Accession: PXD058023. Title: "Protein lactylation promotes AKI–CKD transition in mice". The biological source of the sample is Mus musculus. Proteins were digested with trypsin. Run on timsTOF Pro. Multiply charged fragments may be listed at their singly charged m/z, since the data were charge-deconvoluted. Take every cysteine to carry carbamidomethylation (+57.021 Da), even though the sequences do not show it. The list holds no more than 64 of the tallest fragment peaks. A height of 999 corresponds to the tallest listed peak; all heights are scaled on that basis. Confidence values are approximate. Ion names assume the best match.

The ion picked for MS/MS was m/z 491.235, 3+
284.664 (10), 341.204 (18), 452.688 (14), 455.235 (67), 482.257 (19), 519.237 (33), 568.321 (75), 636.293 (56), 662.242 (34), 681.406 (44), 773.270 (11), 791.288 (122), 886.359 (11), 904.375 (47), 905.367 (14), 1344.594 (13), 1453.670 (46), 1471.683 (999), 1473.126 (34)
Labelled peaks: no assignments
Plausible peptides: no reliable match
Observed mass: 1470.683 Da